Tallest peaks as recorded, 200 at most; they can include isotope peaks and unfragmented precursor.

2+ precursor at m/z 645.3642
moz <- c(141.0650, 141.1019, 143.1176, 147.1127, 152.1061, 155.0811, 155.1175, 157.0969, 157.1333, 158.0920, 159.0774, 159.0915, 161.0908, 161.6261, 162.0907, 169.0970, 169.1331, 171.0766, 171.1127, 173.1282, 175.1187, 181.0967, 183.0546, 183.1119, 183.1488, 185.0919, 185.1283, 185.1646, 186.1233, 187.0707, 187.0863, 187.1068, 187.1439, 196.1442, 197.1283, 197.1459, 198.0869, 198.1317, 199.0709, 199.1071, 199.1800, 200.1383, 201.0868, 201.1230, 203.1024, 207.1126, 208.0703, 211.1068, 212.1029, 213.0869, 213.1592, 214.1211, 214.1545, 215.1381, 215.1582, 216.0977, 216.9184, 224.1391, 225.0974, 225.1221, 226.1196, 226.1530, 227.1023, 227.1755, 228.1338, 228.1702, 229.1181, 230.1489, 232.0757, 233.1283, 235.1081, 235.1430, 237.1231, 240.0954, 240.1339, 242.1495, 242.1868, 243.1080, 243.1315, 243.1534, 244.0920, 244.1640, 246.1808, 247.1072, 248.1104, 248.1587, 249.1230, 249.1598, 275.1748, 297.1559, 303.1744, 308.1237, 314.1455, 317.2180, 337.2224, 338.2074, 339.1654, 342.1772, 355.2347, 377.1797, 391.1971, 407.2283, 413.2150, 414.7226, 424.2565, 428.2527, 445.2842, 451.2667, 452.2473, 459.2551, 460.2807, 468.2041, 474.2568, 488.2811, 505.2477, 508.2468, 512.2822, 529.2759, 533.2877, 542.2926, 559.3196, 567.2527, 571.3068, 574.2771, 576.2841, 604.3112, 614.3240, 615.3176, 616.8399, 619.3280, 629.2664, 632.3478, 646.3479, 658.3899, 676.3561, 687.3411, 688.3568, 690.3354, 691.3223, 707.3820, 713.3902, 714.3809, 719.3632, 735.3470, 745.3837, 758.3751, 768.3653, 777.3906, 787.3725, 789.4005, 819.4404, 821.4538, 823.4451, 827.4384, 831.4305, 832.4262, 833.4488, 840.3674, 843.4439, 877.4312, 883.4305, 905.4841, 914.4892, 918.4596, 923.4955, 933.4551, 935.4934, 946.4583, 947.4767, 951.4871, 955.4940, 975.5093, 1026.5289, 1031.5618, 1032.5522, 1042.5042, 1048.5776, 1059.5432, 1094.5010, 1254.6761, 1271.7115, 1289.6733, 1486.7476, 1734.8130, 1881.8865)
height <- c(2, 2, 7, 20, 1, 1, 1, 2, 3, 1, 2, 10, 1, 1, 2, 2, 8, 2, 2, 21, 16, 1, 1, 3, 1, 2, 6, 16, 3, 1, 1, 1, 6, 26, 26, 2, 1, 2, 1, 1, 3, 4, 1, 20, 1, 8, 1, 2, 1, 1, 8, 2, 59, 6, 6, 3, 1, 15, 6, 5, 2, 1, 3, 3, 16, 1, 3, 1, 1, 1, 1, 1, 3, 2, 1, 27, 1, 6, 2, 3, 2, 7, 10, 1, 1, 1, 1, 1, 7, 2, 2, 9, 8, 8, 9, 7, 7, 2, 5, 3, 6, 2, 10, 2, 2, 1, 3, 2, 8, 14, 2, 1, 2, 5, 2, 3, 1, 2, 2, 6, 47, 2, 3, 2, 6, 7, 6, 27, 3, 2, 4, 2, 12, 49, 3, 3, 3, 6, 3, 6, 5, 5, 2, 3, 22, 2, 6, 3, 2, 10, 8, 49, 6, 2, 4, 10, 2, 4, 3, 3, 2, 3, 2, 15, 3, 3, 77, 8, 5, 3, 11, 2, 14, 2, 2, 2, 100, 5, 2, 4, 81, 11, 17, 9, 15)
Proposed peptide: QILNYVNQAVK, probability 99%
Theoretical neutral mass: 1288.7139 Da
Protein: Rho guanine nucleotide exchange factor 12 (ARHGEF12, Q9NZN5)
Protein positions: 969-979
Neutral mass: 1288.714 Da
Order taken from the database: Q1-I2, N7-Q8
Annotation: 147.1127 = y1, 246.1808 = y2, 317.2180 = y3, 559.3196 = y5, 658.3899 = y6, 821.4538 = y7, 935.4934 = y8, 1048.5776 = y9, 242.1495 = b2, 355.2347 = b3, 228.1702 = y2-H2O, 428.2527 = y4-NH3, 542.2926 = y5-NH3, 918.4596 = y8-NH3, 224.1391 = b2-H2O, 225.1221 = b2-NH3, 337.2224 = b3-H2O, 338.2074 = b3-NH3, 451.2667 = b4-H2O, 452.2473 = b4-NH3, 614.3240 = b5-H2O, 615.3176 = b5-NH3, 714.3809 = b6-NH3, 827.4384 = b7-H2O, 955.4940 = b8-H2O, 1026.5289 = b9-H2O, 214.1545 = a2, 143.1176 = internal AV-CO, 171.1127 = internal AV, 199.1800 = internal IL-CO, 200.1383 = internal LN-CO, 227.1755 = internal IL, 228.1338 = internal LN, 243.1080 = internal NQ, 314.1455 = internal NQA, 342.1772 = internal VNQ, 377.1797 = internal NYV, 391.1971 = internal LNY, 413.2150 = internal VNQA, 215.1582 = a2+i

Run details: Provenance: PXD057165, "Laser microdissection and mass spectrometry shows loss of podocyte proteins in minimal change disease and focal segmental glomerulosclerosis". The sample under study is from Homo sapiens. Sample conditions: material: kidney glomeruli (laser-microdissected, FFPE biopsy); clinical group: membranous nephropathy. The digesting enzyme was trypsin. Acquisition was done on Q Exactive.